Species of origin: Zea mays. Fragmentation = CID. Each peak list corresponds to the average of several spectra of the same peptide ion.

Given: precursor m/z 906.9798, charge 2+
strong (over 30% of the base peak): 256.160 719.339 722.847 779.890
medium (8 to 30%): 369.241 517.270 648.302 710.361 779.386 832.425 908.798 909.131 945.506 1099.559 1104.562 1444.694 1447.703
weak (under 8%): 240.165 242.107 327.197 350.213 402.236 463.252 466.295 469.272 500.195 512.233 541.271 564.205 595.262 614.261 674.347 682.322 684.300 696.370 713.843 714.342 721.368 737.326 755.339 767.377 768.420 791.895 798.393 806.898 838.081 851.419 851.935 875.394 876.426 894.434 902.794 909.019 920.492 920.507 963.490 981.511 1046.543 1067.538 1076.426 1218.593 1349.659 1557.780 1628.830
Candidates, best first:
* ALALPEDGTILAMDINR	99%
PTMs: none; Bonds covered: 13 of 16; Order taken from the database: A1-L2, I15-R17
Peak annotations: 256.160 [b3] | 369.241 [b4] | 402.236 [y3] | 466.295 [b5] | 500.195 [int PEDGT] | 517.270 [y4] | 648.302 [y5] | 710.361 [b7] | 713.843 [y13-H2O 2+] | 714.342 [y13-NH3 2+] | 719.339 [y6] | 722.847 [y13 2+] | 767.377 [b8] | 779.386 [y14 2+] | 779.890 [y14 2+ 13C] | 832.425 [y7] | 945.506 [y8] | 963.490 [b10-H2O] | 981.511 [b10] | 1046.543 [y9] | 1218.593 [y11] | 1444.694 [y13] | 1557.780 [y14] | 1628.830 [y15]